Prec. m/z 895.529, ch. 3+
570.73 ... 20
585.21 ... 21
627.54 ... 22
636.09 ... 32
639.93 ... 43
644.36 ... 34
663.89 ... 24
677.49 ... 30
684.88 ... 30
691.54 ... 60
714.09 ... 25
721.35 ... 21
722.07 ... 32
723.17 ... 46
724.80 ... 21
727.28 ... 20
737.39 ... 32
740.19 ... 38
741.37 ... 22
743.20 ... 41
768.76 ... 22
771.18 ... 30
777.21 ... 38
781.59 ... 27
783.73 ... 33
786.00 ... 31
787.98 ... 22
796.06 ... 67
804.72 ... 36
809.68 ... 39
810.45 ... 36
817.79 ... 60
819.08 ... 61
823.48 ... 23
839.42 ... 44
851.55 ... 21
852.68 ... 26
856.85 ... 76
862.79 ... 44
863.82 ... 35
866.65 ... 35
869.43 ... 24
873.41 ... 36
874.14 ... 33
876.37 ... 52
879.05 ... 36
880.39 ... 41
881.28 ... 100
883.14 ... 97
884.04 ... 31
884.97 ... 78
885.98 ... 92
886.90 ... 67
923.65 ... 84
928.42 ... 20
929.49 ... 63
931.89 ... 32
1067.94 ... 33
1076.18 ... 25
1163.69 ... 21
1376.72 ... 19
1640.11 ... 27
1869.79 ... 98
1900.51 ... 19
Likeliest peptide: LGLGISSGTVPIPRQITALSSYVVKK, probable, 90%
Modifications: none
Molecular formula: C122H210N32O35
Calculated monoisotopic mass: 2683.5636 Da
Explained intensity: 4%
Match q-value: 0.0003
From protein: E3 ubiquitin-protein ligase HERC2 (HERC2, O95714)
Position in protein: 3024-3049
Residues the ladder does not order: L1-A18, L19-K26
Assignments: 923.65 [y8], 1163.69 [y22-H2O^2]

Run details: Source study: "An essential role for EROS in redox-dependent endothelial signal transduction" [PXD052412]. The biological material was derived from Homo sapiens. Sample details: strain: HUVEC; material: cells. Enzyme: trypsin. Fragmentation was carried out by CID, with LTQ Orbitrap Elite as the instrument. Fragment masses are of low resolution, good to about 0.5 m/z.